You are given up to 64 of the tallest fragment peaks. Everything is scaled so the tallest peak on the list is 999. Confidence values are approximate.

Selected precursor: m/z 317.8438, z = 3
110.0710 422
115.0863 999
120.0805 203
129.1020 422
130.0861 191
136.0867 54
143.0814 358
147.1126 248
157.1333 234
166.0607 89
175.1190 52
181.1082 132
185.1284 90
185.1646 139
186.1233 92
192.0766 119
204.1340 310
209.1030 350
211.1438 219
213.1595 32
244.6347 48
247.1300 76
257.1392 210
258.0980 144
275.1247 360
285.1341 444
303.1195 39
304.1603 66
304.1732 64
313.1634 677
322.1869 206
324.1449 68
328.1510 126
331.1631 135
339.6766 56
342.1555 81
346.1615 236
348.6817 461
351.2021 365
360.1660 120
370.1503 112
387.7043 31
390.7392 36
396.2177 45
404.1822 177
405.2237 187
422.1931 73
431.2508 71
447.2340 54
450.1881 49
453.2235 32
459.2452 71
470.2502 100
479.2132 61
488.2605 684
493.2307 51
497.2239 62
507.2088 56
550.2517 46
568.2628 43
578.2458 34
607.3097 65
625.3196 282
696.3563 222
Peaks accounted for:
y(1) 147.1126
y(2) 204.1340
y(3) 351.2021
y(4) 488.2605
y(4)++ 244.6347
y(5) 625.3196
y(5)++ 313.1634
y(6) 696.3563
y(6)++ 348.6817
y(7)++ 405.2237
b(1) 143.0814
y(1)-H2O 129.1020
y(1)-NH3 130.0861
y(2)-H2O 186.1233
y(4)-H2O 470.2502
a(1) 115.0863
internal LA-CO 157.1333
internal AH-CO 181.1082
internal LA 185.1284
internal AH 209.1030
internal HH-CO 247.1300
internal HF-CO 257.1392
internal HH 275.1247
internal HF 285.1341
internal LAH 322.1869
internal HFG 342.1555
internal AHH 346.1615
internal HHF 422.1931
internal LAHH 459.2452
internal HHFG 479.2132
internal AHHF 493.2307
immonium H 110.0710
immonium F 120.0805
ID: (+43.01)-VLAHHFGK (almost certain, 99%)
Calculated monoisotopic mass: 950.5086 Da | Error: +1.0 ppm | Intensity explained: 79%

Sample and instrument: This one is from Homo sapiens. The sample: clinical group: histologically normal; time: adult; material: frontal cortex; extract: basic reversed-phase peptide fractionation; method: basic reversed-phase fractionation, LTQ Orbitrap Elite; fraction: 03. Tandem mass spectra were obtained by HCD.